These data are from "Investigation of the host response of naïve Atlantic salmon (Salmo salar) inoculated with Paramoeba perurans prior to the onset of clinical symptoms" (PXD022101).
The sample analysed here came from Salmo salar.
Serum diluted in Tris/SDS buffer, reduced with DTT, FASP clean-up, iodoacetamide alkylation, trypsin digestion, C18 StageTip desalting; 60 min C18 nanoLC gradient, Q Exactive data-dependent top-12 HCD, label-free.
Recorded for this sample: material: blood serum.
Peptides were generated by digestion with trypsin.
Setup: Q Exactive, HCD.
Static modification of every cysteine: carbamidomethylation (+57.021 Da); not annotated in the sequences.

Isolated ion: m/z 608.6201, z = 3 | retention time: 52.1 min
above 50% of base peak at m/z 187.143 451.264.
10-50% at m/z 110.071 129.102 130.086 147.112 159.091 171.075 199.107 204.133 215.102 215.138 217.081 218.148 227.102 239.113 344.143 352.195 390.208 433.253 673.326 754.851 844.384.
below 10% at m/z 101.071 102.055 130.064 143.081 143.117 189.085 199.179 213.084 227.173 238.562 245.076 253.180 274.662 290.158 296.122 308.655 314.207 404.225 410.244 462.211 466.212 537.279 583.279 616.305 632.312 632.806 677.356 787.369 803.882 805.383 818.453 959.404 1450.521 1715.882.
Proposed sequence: HTIVPESTDGNGPDWAK (99%)
Mods: none
Elemental formula: C79H118N22O28
Theoretical neutral mass: 1822.8486 Da
Precursor error: -5.5 ppm
Observed mass: 1822.838 Da
Order not fixed by the main ion series: H1-T2, S7-T8, P13-D14
Fragment annotation:
147.11,y1
218.15,y2
404.23,y3
616.31,y5
308.66,y5^2
673.33,y6
787.37,y7
844.38,y8
959.40,y9
239.11,b2
352.20,b3
451.26,b4
274.66,b5^2
677.36,b6
129.10,y1-H2O
130.09,y1-NH3
433.25,b4-H2O
171.08,int ST-H2O
187.14,int TI-CO
189.09,int ST
199.11,int PE-CO
213.08,int PD
215.14,int TI
217.08,int ES
227.10,int PE
314.21,int TIV
102.06,immonium E
110.07,immonium H
159.09,immonium W